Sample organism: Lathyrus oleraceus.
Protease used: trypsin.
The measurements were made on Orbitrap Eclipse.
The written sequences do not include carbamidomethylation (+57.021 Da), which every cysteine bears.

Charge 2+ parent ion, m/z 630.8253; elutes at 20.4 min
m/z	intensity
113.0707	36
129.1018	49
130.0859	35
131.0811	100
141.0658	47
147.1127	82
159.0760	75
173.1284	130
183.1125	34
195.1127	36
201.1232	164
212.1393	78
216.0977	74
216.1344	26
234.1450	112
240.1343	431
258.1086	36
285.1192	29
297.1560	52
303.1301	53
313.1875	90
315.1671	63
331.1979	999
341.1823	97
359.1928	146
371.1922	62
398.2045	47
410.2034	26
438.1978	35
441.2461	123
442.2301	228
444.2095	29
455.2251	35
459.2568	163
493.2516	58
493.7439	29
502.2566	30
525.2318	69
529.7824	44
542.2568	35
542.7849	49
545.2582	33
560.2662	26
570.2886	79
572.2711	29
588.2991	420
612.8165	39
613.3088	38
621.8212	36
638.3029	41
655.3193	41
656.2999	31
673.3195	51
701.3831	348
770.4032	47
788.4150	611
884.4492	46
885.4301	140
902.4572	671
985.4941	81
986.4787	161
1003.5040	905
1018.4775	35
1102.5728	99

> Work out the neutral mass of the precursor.
The calculation (m/z − 1.00728) × 2 returns 1259.636 Da.

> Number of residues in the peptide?
12 amino acid residues.

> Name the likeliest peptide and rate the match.
GTVTNSIEQPSK, secure, 99%

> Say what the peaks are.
{"129.1018": "y1-H2O", "130.0859": "y1-NH3", "131.0811": "a2", "141.0658": "b2-H2O", "147.1127": "y1", "159.0760": "b2", "173.1284": "int TV-CO", "183.1125": "int TV-H2O", "201.1232": "int TV", "216.0977": "int TN", "216.1344": "y2-H2O", "234.1450": "y2", "240.1343": "b3-H2O", "258.1086": "int EQ", "285.1192": "int TNS-H2O", "297.1560": "int VTN-H2O", "303.1301": "int TNS", "313.1875": "y3-H2O", "315.1671": "int VTN", "331.1979": "y3", "341.1823": "b4-H2O", "359.1928": "b4", "371.1922": "int IEQ", "441.2461": "y4-H2O", "442.2301": "y4-NH3", "444.2095": "int NSIE", "455.2251": "b5-H2O", "459.2568": "y4", "493.2516": "y9-H2O²⁺", "493.7439": "y9-NH3²⁺", "502.2566": "y9²⁺", "542.2568": "b6-H2O", "542.7849": "y10-H2O²⁺", "560.2662": "b6", "570.2886": "y5-H2O", "588.2991": "y5", "621.8212": "p-H2O²⁺", "701.3831": "y6", "770.4032": "y7-H2O", "788.4150": "y7", "884.4492": "y8-H2O", "885.4301": "y8-NH3", "902.4572": "y8", "985.4941": "y9-H2O", "986.4787": "y9-NH3", "1003.5040": "y9", "1102.5728": "y10"}

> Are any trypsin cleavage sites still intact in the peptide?
There are none.

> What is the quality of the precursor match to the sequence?
Against the calculated m/z of 630.8251, the error is +0.2 ppm.

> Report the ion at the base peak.
You are looking at y3 at m/z 331.1979, which corresponds to the last 3 residues (PSK), charge 1+.